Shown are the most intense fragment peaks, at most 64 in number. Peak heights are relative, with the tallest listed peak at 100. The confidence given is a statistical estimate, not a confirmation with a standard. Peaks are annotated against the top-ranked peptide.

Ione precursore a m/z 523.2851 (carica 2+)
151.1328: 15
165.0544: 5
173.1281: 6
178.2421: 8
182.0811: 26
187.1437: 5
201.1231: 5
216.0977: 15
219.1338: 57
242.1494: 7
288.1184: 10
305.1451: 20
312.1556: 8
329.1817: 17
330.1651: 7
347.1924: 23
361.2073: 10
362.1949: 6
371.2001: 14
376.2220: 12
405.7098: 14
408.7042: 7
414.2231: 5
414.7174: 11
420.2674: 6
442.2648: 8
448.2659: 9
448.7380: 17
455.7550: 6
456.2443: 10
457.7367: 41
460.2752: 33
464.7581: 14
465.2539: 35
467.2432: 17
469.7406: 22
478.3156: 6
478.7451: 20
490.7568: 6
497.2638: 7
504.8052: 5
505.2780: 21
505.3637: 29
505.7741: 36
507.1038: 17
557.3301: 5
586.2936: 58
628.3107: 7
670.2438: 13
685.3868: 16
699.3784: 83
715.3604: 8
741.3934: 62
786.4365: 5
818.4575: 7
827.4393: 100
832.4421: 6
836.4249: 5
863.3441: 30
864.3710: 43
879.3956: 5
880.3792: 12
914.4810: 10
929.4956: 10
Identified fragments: {"827.4393": "b7", "699.3784": "b6", "586.2936": "b5", "219.1338": "y2", "457.7367": "b8^2+", "460.2752": "y4", "347.1924": "y3", "448.7380": "b8-H2O^2+", "329.1817": "y3-H2O", "216.0977": "internal TN", "405.7098": "b7-NH3^2+", "914.4810": "b8", "442.2648": "y4-H2O", "242.1494": "internal IQ", "330.1651": "y3-NH3", "201.1231": "y2-H2O", "414.2231": "b7^2+"}
Match: DRTNVIQSL 0.99
PTMs: none | Chemical formula: C43H76N14O16 | Calculated mass: 1044.5564 Da | Precursor mass error: -0.7 ppm | Intensity explained: 43% | Bonds covered: 4 of 8 | Precursor neutral mass: 1044.556 Da

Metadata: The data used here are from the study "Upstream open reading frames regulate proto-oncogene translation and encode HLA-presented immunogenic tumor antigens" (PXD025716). Origin (species): Homo sapiens. The spectra come from peptides that were not subjected to protease digestion. Peptide fragmentation: CID.